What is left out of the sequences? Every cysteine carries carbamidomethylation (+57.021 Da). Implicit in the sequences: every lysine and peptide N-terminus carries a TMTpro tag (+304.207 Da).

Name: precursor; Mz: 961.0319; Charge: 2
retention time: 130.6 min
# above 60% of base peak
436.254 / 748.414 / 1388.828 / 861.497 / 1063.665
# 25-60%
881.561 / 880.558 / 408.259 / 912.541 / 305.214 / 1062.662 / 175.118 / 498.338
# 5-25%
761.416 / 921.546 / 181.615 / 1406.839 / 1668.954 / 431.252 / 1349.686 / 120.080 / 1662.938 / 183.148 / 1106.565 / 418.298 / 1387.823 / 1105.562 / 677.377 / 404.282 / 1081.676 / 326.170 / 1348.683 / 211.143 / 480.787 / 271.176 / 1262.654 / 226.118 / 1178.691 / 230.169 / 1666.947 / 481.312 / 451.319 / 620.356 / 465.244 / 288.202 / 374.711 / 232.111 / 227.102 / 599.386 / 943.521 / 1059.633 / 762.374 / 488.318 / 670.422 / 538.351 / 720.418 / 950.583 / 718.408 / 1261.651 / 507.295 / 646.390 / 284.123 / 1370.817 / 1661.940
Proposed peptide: MPLDLS[Phospho]PLATPIIR (prob. 99%)
Elemental formula: C78[13C]7H147N18[15N]2O25PS
Bond coverage: 9 of 13
Organism: Homo sapiens
Precursor neutral mass: 1920.049 Da
Marked peaks: 175.12 y1, 288.20 y2, 498.34 y4, 599.39 y5, 670.42 y6, 880.56 y8, 436.25 b1, 646.39 b3, 761.42 b4, 271.18 y2-17, 481.31 y4-17, 1062.66 y10-98, 1387.82 y13-98, 943.52 b6-98, 408.26 a1, 326.17 internal PLD, 305.21 tag ion, 881.56 y8 isotope

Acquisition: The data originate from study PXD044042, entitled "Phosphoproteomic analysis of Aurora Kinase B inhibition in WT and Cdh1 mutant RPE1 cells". Species of origin: Homo sapiens. The study asks how inhibition of Aurora kinase B with barasertib changes protein phosphorylation in wild-type and Cdh1 mutant RPE1 cells. Conditions were multiplexed with TMT16 labelling, and phosphopeptides were enriched and analysed; both runs hold the pooled labelled mix. Conditions of this sample: strain: RPE1; material: cells; tmt mix: wild type and Cdh1 mutant, barasertib and untreated. Proteins were subjected to digestion with trypsin. Instrument used: Orbitrap Eclipse. Fragmentation used: HCD.